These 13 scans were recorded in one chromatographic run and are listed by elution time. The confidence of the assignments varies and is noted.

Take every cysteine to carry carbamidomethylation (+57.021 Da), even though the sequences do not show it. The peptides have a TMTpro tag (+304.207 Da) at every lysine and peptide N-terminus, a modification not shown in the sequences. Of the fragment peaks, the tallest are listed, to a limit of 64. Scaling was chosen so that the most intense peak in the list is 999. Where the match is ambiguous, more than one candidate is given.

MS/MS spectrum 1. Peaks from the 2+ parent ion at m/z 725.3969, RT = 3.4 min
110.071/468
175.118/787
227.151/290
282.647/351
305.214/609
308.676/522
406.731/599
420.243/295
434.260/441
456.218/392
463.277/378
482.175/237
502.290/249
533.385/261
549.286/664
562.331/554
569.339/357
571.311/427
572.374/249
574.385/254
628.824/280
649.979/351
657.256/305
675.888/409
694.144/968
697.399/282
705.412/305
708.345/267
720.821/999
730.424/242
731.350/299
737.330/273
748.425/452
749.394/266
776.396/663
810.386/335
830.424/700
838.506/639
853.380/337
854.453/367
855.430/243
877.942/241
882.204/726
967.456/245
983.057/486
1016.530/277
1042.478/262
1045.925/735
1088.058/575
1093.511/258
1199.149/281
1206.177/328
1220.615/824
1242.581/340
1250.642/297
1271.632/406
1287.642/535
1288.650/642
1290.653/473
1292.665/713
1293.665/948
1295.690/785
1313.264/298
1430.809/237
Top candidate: EDLSPSITQR (0.90)
PTMs: only the fixed ones
Mass error: -0.2 ppm
Matched intensity: 7%
Order not shown by the fragments: D2-S4, P5-Q9
Ion assignments: 175.118: y1 | 1016.530: y9 | 749.394: b4 | 305.214: tag ion

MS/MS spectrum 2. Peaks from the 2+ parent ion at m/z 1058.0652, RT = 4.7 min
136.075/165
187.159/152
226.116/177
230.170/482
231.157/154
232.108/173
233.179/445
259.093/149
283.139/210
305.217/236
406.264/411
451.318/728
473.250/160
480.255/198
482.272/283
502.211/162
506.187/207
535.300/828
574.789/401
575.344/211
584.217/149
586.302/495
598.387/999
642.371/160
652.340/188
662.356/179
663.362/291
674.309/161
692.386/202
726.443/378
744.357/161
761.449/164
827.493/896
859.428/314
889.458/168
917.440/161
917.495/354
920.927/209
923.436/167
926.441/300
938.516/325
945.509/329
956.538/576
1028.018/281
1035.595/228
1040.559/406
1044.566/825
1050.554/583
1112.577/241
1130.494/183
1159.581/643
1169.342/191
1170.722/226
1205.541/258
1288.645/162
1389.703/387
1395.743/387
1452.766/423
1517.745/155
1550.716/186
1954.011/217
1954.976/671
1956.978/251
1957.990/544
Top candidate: TEQGPQVDETQFK (0.99)
PTMs: only the fixed ones
Mass error: +0.8 ppm
Matched intensity: 47%
Order not shown by the fragments: P5-Q6
Ion assignments: 451.318: y1 | 598.387: y2 | 726.443: y3 | 827.493: y4 | 956.538: y5 | 1395.743: y9 | 1452.766: y10 | 406.264: b1 | 535.300: b2 | 663.362: b3 | 945.509: b6 | 1044.566: b7 | 1159.581: b8 | 1288.645: b9 | 1389.703: b10 | 1517.745: b11 | 938.516: y5-H2O | 917.495: a6 | 226.116: internal PQ | 283.139: internal QGP | 305.217: tag ion

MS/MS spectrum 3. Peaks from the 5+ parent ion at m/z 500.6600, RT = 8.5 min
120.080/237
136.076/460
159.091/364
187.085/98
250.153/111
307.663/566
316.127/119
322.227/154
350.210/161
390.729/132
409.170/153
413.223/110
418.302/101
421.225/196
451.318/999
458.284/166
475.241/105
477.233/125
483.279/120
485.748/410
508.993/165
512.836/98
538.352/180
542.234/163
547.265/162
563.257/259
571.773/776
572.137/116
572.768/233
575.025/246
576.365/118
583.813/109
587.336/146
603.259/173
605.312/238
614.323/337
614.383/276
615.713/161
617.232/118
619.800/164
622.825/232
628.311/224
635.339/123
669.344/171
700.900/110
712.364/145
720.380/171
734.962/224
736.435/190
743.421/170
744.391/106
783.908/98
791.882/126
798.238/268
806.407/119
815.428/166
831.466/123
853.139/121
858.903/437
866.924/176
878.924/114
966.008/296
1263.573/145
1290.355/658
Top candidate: GHDLNEDGLVSWEEYK (0.99)
PTMs: only the fixed ones
Mass error: +2.5 ppm
Matched intensity: 45%
Order not shown by the fragments: G1-H2, L4-N5, D7-G8, V10-E13
Ion assignments: 451.318: y1 | 614.383: y2 | 743.421: y3 | 622.825: y7^2 | 250.153: b2^2 | 614.323: b3 | 307.663: b3^2 | 421.225: b5^2 | 485.748: b6^2 | 571.773: b8^2 | 628.311: b9^2 | 878.924: b13^2 | 477.233: b6-NH3^2 | 563.257: b8-NH3^2 | 619.800: b9-NH3^2 | 669.344: b10-NH3^2 | 712.364: b11-H2O^2 | 316.127: internal WE | 136.076: imm Y | 159.091: imm W

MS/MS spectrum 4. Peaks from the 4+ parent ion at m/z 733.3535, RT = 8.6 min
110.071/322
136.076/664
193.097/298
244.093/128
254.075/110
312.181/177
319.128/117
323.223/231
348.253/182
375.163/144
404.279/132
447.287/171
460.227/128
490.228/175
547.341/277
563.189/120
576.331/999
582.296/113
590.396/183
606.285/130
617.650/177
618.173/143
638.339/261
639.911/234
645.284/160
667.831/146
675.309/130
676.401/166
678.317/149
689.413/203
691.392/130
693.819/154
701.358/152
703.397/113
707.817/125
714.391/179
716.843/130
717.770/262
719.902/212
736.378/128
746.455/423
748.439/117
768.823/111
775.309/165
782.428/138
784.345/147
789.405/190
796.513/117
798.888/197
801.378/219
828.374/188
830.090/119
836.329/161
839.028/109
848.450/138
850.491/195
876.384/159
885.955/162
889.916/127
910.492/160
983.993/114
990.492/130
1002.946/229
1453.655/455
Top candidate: AAEIGYEDPINPTYEATNAMYHR (0.90)
PTMs: only the fixed ones
Mass error: -1.0 ppm
Matched intensity: 30%
Order not shown by the fragments: A1-A2, G5-I10, P12-A19, M20-Y21, H22-R23
Ion assignments: 312.181: y2 | 606.285: y4 | 1453.655: y12 | 784.345: y13^2 | 447.287: b2 | 576.331: b3 | 689.413: b4 | 1002.946: y17-NH3^2 | 348.253: a1 | 110.071: imm H | 136.076: imm Y

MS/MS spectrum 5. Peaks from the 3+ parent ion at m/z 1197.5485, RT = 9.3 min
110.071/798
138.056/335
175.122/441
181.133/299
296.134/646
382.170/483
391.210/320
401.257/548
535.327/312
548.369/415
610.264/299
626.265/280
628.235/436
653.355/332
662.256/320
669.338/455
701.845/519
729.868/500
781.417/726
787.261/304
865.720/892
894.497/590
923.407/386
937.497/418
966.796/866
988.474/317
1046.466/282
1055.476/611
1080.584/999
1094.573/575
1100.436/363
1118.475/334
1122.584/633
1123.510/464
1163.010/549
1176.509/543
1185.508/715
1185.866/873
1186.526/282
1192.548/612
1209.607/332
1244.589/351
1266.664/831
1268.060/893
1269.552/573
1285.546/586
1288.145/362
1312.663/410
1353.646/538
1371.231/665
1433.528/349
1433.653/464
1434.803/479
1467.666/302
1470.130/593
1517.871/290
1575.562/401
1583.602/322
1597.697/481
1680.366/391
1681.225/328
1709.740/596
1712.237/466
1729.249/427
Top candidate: QGYQLAEDGHTCTDIDECAQGAGILCTFR (0.90)
PTMs: only the fixed ones
Mass error: +1.1 ppm
Matched intensity: 24%
Order not shown by the fragments: Q1-Y3, A6-E7, H10-I15, D16-E17, C18-A19, Q20-G21, A22-F28
Ion assignments: 175.122: y1 | 937.497: y8 | 1122.584: y10 | 1353.646: y12 | 1597.697: y14 | 1163.010: y20^2 | 653.355: b3 | 781.417: b4 | 894.497: b5 | 1094.573: b7 | 1209.607: b8 | 988.474: b15-H2O^2 | 1046.466: b16-NH3^2 | 296.134: internal GHT | 110.071: imm H

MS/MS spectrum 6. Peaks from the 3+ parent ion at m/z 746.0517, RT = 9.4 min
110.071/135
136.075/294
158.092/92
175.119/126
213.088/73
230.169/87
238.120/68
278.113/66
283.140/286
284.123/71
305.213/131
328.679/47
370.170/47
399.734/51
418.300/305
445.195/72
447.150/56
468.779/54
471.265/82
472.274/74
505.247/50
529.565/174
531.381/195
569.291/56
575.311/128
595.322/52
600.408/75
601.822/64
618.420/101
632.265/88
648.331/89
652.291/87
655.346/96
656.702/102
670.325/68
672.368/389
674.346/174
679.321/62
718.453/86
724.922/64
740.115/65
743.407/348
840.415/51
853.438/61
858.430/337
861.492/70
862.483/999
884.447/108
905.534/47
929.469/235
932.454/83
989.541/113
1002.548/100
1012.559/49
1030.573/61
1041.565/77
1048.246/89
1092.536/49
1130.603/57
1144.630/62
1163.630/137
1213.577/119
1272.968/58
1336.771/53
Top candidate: LLSEDPANYADAPTEGIR (0.99)
PTMs: only the fixed ones
Mass error: -0.5 ppm
Matched intensity: 62%
Order not shown by the fragments: E4-D5, P6-A7, T14-I17
Ion assignments: 175.119: y1 | 575.311: y5 | 672.368: y6 | 743.407: y7 | 858.430: y8 | 929.469: y9 | 1092.536: y10 | 418.300: b1 | 531.381: b2 | 618.420: b3 | 862.483: b5 | 1030.573: b7 | 1144.630: b8 | 158.092: y1-NH3 | 655.346: y6-NH3 | 840.415: y8-H2O | 679.321: y13-NH3^2 | 600.408: b3-H2O | 1012.559: b7-H2O | 213.088: internal DP | 278.113: internal NY | 283.140: internal PAN | 284.123: internal DPA | 445.195: internal LSED | 632.265: internal PANYAD | 136.075: imm Y | 305.213: tag ion

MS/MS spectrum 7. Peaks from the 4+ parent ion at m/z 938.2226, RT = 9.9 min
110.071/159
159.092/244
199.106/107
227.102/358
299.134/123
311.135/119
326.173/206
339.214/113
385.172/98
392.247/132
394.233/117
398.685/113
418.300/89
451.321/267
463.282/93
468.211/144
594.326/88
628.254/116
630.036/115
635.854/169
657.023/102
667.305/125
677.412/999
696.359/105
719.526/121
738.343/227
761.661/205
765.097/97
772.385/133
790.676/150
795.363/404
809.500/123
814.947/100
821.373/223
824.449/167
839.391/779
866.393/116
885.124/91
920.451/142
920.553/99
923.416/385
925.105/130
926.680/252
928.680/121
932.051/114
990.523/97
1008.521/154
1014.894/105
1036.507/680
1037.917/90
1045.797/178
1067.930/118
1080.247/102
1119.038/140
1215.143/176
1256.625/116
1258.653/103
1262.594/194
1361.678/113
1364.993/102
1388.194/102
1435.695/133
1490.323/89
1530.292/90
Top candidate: SCDGAAGLPEVPAESSSSPPGSEVASLTQPEK (0.90)
PTMs: only the fixed ones
Mass error: +0.4 ppm
Matched intensity: 37%
Order not shown by the fragments: C2-D3, G4-A5, P9-E10, P12-Q29, P30-E31
Ion assignments: 451.321: y1 | 677.412: y3 | 339.214: y3^2 | 392.247: b1 | 667.305: b3 | 795.363: b5 | 866.393: b6 | 923.416: b7 | 1036.507: b8 | 1262.594: b10 | 1361.678: b11 | 394.233: y4-H2O^2 | 814.947: y13-H2O^2 | 326.173: internal PEV | 385.172: internal PAES | 468.211: internal PPGSE

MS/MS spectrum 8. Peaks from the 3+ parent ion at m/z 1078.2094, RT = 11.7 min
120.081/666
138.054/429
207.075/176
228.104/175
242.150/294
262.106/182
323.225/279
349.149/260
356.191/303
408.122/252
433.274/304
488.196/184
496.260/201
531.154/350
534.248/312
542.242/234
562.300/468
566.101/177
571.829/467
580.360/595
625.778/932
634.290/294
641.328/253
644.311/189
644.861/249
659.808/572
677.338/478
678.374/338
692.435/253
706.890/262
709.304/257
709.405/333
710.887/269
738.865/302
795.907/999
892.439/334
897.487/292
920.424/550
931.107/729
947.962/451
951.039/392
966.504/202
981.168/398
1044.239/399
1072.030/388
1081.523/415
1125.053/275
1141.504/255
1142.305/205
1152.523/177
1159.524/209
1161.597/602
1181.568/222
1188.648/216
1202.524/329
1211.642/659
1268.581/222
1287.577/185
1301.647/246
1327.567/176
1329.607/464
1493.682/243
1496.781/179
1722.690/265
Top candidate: QEDENFNSLLQNGDILNSSTEEK (0.90)
PTMs: only the fixed ones
Mass error: +1.1 ppm
Matched intensity: 25%
Order not shown by the fragments: E2-D3, E4-N5, F6-S8, L9-N12, G13-I15, L16-S18, S19-T20, E22-K23
Ion assignments: 580.360: y2 | 709.405: y3 | 897.487: y5 | 1211.642: y8 | 1496.781: y11 | 433.274: b1 | 677.338: b3 | 920.424: b5 | 1268.581: b8 | 966.504: y6-H2O | 1081.523: y7-NH3 | 349.149: internal FNS | 356.191: internal LQN | 120.081: imm F

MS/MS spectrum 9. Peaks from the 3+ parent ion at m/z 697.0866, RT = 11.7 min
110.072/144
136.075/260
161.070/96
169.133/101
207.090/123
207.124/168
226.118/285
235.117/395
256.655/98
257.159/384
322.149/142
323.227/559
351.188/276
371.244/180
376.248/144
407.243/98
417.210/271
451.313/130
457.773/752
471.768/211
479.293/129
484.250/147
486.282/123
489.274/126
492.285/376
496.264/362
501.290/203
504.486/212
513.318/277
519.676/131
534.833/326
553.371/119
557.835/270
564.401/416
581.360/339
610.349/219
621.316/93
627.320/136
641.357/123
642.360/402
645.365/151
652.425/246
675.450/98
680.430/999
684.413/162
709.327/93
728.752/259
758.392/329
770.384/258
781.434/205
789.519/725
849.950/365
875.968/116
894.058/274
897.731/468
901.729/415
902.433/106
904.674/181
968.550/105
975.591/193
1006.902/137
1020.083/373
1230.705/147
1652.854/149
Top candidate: LYVPHSLWPQIK (0.99)
PTMs: only the fixed ones
Mass error: -0.1 ppm
Matched intensity: 32%
Order not shown by the fragments: L1-Y2, P4-H5, P9-Q10, I11-K12
Ion assignments: 564.401: y2 | 789.519: y4 | 975.591: y5 | 581.360: b2 | 680.430: b3 | 457.773: b5^2 | 501.290: b6^2 | 557.835: b7^2 | 492.285: b6-H2O^2 | 553.371: a2 | 322.149: internal PHS | 621.316: internal PHSLW | 110.072: imm H | 136.075: imm Y

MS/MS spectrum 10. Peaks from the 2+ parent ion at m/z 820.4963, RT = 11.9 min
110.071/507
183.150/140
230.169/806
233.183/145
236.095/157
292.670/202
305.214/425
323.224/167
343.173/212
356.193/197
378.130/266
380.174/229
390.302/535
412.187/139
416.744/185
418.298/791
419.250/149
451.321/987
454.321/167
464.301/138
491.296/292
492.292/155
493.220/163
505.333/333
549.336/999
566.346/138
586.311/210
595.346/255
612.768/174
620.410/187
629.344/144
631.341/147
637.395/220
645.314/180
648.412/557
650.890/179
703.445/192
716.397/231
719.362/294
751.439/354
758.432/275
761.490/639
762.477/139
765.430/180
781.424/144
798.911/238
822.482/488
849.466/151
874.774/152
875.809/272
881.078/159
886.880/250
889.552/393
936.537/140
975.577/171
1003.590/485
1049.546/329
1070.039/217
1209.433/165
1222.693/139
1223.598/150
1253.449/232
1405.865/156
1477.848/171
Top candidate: IMVLGANWK (0.99)
PTMs: only the fixed ones
Mass error: +0.2 ppm
Matched intensity: 42%
Order not shown by the fragments: none
Ion assignments: 451.321: y1 | 637.395: y2 | 751.439: y3 | 822.482: y4 | 1222.693: y8 | 418.298: b1 | 549.336: b2 | 648.412: b3 | 761.490: b4 | 889.552: b6 | 1003.590: b7 | 390.302: a1 | 620.410: a3 | 356.193: internal LGAN | 305.214: tag ion

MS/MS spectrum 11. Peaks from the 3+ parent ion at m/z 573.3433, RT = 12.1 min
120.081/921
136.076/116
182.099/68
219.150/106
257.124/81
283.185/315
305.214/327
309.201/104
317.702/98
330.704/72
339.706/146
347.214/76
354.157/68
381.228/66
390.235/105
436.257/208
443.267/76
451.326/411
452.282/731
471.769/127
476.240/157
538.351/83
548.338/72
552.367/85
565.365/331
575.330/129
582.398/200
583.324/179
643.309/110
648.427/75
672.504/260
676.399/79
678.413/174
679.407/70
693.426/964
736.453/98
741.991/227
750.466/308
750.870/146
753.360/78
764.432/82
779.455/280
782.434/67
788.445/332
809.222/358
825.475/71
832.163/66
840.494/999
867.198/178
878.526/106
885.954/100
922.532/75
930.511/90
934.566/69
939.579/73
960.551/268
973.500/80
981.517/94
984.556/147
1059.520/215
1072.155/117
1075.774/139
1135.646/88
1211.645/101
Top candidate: FLTINIM(+15.99)NK (0.95)
PTMs: oxidation on M7
Mass error: -0.7 ppm
Matched intensity: 27%
Order not shown by the fragments: T3-N5, I6-M7
Ion assignments: 451.326: y1 | 283.185: y2^2 | 825.475: y4 | 452.282: b1 | 565.365: b2 | 548.338: y2-NH3 | 1135.646: b7-H2O | 120.081: imm F | 305.214: tag ion

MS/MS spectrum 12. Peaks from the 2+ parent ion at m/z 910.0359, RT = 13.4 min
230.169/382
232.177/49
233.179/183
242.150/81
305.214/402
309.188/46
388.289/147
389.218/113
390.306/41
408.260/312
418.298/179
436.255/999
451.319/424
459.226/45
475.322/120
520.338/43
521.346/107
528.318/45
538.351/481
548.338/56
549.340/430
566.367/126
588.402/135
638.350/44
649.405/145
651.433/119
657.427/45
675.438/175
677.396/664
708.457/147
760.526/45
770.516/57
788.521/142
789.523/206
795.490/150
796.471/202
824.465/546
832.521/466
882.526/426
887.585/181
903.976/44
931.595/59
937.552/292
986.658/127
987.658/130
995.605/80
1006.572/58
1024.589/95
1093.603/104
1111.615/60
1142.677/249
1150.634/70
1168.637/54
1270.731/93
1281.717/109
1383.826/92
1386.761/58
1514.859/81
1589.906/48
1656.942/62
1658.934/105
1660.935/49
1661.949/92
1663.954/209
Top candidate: MLYQTINLSK (0.30) / MLYQTINSLK (0.25) / MLQYTINSLK (0.15)
Two adjacent residues could be the other way round.
Ion assignments (top candidate): 451.319: y1 | 538.351: y2 | 651.433: y3 | 1270.731: y8 | 1383.826: y9 | 436.255: b1 | 549.340: b2 | 1168.637: b7 | 1281.717: b8 | 520.338: y2-H2O | 408.260: a1 | 521.346: a2 | 305.214: tag ion

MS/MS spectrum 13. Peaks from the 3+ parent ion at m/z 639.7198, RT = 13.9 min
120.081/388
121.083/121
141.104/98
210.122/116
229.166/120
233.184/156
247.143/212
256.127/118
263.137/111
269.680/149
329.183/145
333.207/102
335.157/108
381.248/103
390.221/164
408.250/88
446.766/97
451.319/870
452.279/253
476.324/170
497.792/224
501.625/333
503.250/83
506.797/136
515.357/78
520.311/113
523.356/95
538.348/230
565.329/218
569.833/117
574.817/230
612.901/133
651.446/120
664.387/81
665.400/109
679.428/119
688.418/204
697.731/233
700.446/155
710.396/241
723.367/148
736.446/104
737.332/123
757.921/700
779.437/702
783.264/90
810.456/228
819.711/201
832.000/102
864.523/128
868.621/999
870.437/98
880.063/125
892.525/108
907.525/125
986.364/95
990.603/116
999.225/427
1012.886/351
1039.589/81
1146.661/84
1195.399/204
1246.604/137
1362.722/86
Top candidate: FVNNLFVQLSK (0.99)
PTMs: only the fixed ones
Mass error: -0.3 ppm
Matched intensity: 28%
Order not shown by the fragments: V2-N3, V7-Q8
Ion assignments: 451.319: y1 | 538.348: y2 | 269.680: y2^2 | 651.446: y3 | 452.279: b1 | 665.400: b3 | 779.437: b4 | 892.525: b5 | 1039.589: b6 | 381.248: y4-H2O^2 | 523.356: a2 | 864.523: a5 | 329.183: internal QLS | 120.081: imm F

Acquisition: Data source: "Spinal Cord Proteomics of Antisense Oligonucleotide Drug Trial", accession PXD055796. Organism of origin: Homo sapiens. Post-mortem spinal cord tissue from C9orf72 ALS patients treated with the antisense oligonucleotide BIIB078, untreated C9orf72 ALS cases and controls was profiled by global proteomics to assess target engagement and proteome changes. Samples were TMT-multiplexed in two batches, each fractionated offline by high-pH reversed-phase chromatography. Proteolysis was carried out with trypsin. Data were collected with HCD fragmentation on Orbitrap Astral.